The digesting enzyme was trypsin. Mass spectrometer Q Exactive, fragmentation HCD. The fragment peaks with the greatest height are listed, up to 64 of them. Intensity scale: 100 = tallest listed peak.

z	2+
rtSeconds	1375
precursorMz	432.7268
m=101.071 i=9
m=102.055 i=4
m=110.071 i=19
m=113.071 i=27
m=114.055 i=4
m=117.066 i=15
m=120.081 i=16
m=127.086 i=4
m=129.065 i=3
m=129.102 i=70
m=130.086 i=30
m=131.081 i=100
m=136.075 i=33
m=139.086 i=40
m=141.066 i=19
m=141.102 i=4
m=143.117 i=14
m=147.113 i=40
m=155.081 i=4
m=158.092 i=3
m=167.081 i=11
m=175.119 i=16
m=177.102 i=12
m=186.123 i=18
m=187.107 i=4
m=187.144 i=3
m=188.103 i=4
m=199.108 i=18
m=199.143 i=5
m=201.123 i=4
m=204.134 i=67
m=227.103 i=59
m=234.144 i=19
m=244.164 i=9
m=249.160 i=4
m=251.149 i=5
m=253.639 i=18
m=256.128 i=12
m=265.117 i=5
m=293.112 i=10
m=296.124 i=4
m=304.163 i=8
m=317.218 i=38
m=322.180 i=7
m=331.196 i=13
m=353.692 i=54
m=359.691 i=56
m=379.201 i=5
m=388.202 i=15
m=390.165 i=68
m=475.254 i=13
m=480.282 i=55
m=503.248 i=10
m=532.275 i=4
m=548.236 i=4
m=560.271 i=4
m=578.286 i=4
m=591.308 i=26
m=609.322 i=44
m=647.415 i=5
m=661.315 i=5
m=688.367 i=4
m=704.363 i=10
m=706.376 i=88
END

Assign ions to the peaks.
- 102.055: E immonium
- 129.102: y1-H2O
- 130.086: y1-NH3
- 131.081: a1
- 136.075: Y immonium
- 147.113: y1
- 186.123: y2-H2O
- 187.107: y2-NH3
- 199.108: internal-PE-CO
- 204.134: y2
- 227.103: internal-PE
- 256.128: b2
- 265.117: internal-EY-CO
- 293.112: internal-EY
- 317.218: y3
- 353.692: y6++
- 390.165: internal-PEY
- 480.282: y4
- 503.248: internal-PEYL
- 548.236: b4
- 560.271: internal-PEYLG
- 591.308: y5-H2O
- 609.322: y5
- 661.315: b5
- 688.367: y6-H2O
- 706.376: y6

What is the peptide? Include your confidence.
(cam)-TPEYLGK
Probability correct: 90%

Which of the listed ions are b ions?
b2, b4 and b5.

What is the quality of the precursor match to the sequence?
The error is +0.2 ppm relative to the theoretical m/z of 432.7267.